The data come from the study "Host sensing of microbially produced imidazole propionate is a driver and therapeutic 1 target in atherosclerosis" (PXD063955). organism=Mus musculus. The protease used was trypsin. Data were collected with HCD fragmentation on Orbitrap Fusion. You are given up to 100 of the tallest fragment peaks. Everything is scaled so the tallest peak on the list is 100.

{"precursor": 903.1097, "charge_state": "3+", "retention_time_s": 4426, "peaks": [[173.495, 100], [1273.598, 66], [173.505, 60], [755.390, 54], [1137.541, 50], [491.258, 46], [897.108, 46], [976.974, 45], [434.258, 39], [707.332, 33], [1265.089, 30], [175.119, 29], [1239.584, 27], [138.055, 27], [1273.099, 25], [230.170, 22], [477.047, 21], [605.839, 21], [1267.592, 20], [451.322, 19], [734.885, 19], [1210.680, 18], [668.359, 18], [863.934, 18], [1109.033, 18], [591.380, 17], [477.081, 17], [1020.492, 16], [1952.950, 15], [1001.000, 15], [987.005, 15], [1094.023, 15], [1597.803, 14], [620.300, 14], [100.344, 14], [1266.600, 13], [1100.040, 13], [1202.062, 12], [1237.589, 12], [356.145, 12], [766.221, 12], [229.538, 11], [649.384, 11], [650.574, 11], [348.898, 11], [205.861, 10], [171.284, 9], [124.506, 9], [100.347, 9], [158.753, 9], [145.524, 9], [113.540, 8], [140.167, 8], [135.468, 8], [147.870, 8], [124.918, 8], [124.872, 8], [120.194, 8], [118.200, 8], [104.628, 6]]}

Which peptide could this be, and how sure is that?
(+304.21)-ESFSPEEEEEAK(+304.21)SEGTSAR
Confidence: 0.99
Alternatives: none

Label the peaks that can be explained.
175.119: y1; 491.258: y5; 620.300: y6; 707.332: y7; 1210.680: y9; 605.839: y9^2+; 734.885: y11^2+; 1597.803: y12; 863.934: y13^2+; 1952.950: y15; 976.974: y15^2+; 1020.492: y16^2+; 1094.023: y17^2+; 434.258: b1; 668.359: b3; 755.390: b4; 1239.584: b8; 1001.000: b12^2+; 1109.033: b14^2+; 1137.541: b15^2+; 1100.040: b14-H2O^2+; 897.108: prec-H2O^3+; 356.145: int. PEE; 591.380: int. AK(+304.21)S; 649.384: int. K(+304.21)SE

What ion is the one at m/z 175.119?
m/z 175.119 is assigned as y1, that is, the last residue (R), charge 1+.